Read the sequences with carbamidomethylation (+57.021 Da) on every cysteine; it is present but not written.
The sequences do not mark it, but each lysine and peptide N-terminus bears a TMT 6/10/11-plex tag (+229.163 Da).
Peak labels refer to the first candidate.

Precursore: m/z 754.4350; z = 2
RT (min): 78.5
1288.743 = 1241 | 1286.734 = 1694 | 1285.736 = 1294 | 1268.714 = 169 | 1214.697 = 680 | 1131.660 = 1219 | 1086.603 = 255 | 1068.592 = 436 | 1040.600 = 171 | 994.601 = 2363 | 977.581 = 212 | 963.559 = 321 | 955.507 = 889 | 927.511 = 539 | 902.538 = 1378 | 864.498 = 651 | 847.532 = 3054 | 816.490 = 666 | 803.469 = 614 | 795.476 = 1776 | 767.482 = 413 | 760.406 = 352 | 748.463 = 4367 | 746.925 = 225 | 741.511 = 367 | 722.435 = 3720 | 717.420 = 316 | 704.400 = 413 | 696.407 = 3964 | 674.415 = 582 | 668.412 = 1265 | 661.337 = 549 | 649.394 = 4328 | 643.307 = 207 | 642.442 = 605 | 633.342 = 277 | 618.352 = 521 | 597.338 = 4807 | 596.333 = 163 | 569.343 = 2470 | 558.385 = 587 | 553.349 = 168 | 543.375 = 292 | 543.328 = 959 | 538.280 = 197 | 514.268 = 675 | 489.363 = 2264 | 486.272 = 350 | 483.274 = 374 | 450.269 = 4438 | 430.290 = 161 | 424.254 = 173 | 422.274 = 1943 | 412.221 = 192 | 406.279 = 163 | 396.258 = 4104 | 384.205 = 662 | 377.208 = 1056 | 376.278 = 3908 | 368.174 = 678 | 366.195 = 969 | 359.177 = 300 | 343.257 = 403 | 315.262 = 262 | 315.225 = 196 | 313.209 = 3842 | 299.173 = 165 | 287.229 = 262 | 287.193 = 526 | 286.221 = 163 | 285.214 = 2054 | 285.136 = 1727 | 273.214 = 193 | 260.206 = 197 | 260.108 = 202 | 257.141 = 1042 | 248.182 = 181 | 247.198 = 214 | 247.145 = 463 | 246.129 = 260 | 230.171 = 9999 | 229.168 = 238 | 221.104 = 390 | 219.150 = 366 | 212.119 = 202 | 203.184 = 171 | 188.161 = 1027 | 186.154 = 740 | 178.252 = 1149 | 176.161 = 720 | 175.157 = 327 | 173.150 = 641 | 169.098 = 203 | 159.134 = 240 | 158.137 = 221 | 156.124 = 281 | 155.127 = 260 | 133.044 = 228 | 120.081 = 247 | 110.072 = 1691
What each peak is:
  230.171 whole tag
  597.338 b3-CH4SO+
  450.269 b2-CH4SO+
  748.463 y4+
  649.394 y3+
  696.407 b4-CH4SO+
  376.278 y1+
  722.435 precursor-CH4SO++
  847.532 y5+
  994.601 y6+
  489.363 y2+
  795.476 b5-CH4SO+
  110.072 imm(H)
  1131.660 y7+
  377.208 b1+
  955.507 b6-CH4SO+
  514.268 b2+
  384.205 int HFV
  661.337 b3+
  1068.592 b7-CH4SO+
  483.274 int HFVV
  760.406 b4+
  486.272 a2+
  359.177 int VVC
  633.342 a3+
  120.081 imm(F)
  133.044 imm(C(cam))
  977.581 y6-NH3+
Match: M[Oxidation]HFVVCLK
Probability: 99%
Modifications: oxidation on M1
Theoretical neutral mass: 1506.8457 Da
Precursor error: +6.5 ppm
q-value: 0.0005
Protein match: Electron transfer flavoprotein small subunit (Dhaf_2776, B8FX81)
Organism: Desulfitobacterium hafniense
Measured neutral mass: 1506.855 Da

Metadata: The sample originates from Desulfitobacterium hafniense DCB-2. Protease for the digest: trypsin. Acquired on Orbitrap Fusion Lumos with HCD.